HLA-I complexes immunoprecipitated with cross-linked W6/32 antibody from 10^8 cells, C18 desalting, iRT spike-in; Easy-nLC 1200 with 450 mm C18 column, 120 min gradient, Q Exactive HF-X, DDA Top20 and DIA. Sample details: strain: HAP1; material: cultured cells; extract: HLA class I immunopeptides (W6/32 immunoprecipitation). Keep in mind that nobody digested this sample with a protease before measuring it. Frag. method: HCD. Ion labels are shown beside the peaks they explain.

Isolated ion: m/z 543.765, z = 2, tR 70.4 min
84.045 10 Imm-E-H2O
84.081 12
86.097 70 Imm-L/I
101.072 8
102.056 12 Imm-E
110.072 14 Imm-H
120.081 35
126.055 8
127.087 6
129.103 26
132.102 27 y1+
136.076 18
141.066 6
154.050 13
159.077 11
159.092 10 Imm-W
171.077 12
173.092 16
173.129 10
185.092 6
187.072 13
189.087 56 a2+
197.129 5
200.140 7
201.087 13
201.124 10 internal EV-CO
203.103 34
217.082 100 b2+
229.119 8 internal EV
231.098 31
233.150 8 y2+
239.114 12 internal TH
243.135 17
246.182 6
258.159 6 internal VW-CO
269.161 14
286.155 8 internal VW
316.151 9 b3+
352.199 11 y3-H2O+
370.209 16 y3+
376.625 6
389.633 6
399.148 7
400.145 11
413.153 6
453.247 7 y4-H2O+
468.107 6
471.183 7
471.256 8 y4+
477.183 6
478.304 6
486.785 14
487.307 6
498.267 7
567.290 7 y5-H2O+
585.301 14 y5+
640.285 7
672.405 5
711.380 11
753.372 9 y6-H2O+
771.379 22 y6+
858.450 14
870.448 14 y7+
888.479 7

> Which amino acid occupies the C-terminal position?
L/I (leucine or isoleucine).

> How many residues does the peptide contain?
Peptide length = 9 residues.

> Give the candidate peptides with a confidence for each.
SEVWNTHTL
Posterior probability: 99%

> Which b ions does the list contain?
b2 and b3.

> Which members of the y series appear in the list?
y1, y2, y3, y4, y5, y6 and y7.